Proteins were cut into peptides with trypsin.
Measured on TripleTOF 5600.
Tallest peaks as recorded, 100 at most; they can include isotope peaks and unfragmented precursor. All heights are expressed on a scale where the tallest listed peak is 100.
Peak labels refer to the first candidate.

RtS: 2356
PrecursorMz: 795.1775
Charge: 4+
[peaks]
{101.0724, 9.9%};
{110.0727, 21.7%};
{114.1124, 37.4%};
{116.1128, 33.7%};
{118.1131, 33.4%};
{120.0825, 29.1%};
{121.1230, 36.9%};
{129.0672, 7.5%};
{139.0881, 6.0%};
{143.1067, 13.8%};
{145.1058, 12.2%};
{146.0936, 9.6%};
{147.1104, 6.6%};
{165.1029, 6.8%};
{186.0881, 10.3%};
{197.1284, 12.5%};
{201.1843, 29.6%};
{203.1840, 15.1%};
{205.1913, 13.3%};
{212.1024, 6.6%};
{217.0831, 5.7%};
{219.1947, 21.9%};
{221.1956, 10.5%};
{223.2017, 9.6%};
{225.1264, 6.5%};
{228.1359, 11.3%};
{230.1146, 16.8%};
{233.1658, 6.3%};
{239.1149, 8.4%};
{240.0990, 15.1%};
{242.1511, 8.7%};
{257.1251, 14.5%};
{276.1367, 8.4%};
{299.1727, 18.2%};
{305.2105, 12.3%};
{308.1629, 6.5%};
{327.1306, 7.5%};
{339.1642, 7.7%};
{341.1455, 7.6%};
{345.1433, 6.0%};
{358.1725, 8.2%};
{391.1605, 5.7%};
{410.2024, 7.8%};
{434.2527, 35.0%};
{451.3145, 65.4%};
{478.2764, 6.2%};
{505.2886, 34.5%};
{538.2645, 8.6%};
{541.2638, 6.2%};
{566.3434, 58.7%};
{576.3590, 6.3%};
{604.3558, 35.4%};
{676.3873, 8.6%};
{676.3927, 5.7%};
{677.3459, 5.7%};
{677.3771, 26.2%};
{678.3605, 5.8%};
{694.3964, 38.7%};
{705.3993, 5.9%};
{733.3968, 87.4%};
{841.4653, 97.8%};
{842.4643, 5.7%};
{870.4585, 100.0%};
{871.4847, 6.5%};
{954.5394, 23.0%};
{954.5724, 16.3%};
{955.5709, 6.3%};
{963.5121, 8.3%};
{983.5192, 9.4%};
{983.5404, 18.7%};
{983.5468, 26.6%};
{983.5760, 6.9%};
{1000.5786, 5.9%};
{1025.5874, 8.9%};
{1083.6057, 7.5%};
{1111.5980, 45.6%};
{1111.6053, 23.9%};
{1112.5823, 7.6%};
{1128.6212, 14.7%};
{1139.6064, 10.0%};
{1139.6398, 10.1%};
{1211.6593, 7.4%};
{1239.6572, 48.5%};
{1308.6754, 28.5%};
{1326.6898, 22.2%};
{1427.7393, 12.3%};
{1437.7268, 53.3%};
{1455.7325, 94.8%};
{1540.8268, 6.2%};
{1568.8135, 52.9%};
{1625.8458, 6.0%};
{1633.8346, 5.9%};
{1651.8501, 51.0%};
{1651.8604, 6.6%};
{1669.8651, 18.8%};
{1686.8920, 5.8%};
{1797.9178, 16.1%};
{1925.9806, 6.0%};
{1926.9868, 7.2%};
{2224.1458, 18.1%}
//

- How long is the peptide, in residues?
  The peptide is 22 residues long.

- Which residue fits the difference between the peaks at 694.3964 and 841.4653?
  Taking the difference yields 147.0689, in agreement with phenylalanine (F), residue mass 147.0684.

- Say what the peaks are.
  110.0727 -> imm(H) | 114.1124 -> tag reporter | 116.1128 -> tag reporter | 118.1131 -> tag reporter | 186.0881 -> int. NA | 212.1024 -> int. TQ-H2O | 217.0831 -> int. SE | 230.1146 -> int. TQ | 242.1511 -> int. LQ | 257.1251 -> int. QQ | 299.1727 -> int. LNA | 305.2105 -> tag ion | 358.1725 -> int. TQQ | 391.1605 -> int. FQD | 434.2527 -> b1+ | 451.3145 -> y1+ | 505.2886 -> b2+ | 566.3434 -> y2+ | 576.3590 -> a3+ | 604.3558 -> b3+ | 676.3927 -> y3-H2O+ | 677.3771 -> y3-NH3+ | 694.3964 -> y3+ | 733.3968 -> b4+ | 841.4653 -> y4+ | 842.4643 -> a5+ | 870.4585 -> b5+ | 954.5394 -> y5+ | 983.5468 -> b6+ | 1025.5874 -> y6+ | 1083.6057 -> a7+ | 1111.6053 -> b7+ | 1112.5823 -> b17++ | 1139.6398 -> y7+ | 1211.6593 -> a8+ | 1239.6572 -> b8+ | 1308.6754 -> b9-H2O+ | 1326.6898 -> b9+ | 1427.7393 -> a10+ | 1437.7268 -> b10-H2O+ | 1455.7325 -> b10+ | 1540.8268 -> a11+ | 1568.8135 -> b11+ | 1651.8604 -> b12-H2O+ | 1669.8651 -> b12+ | 1797.9178 -> b13+ | 1925.9806 -> b14+ | 1926.9868 -> b14+ isotope | 2224.1458 -> b17+

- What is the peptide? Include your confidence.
    [+304.2054]-EAVEHLQQSELTQQLNALFQDK[+304.2054], very high, 99%

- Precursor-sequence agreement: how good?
  The calculated value is m/z 795.1805, and the resulting error is -3.7 ppm.

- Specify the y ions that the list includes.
  y1, y2, y3, y4, y5, y6 and y7.

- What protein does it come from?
  Apolipoprotein A-IV (APOA4, M3W955), residues 44 to 65.

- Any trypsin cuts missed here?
  Missed cleavages: none.